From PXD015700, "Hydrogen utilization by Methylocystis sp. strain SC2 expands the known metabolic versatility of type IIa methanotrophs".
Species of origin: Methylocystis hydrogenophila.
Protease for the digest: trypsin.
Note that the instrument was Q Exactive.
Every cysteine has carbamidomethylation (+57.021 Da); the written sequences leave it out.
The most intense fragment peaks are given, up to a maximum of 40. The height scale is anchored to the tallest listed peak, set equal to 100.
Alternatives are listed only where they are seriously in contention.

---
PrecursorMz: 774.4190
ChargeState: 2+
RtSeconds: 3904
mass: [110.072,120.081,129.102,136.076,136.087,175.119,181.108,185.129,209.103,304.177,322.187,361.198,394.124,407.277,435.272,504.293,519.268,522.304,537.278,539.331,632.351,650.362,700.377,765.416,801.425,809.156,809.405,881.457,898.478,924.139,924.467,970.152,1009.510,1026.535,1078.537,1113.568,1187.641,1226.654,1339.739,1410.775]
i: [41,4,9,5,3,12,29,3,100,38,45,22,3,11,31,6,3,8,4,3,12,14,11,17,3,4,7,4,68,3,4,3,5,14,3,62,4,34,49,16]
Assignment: HALISQPTPIEWR [0.99]
Modified residues: none
Protein match: Lon protease (lon, A0ABX6ELR3)
Protein positions: 773-785
Observed mass: 1546.823 Da
Interpreted peaks: 209.103: b2, 898.478: y7, 1113.568: y9, 1339.739: y11, 322.187: b3, 110.072: immonium H, 304.177: b3-H2O, 1226.654: y10, 435.272: b4, 181.108: a2, 361.198: y2, 765.416: precursor-H2O++, 1410.775: y12, 650.362: b6, 1026.535: y8, 175.119: y1, 632.351: b6-H2O, 407.277: a4, 700.377: y5, 522.304: b5, 504.293: b5-H2O, 1009.510: y8-NH3, 1187.641: b11, 881.457: y7-NH3, 801.425: y6, 185.129: internal AL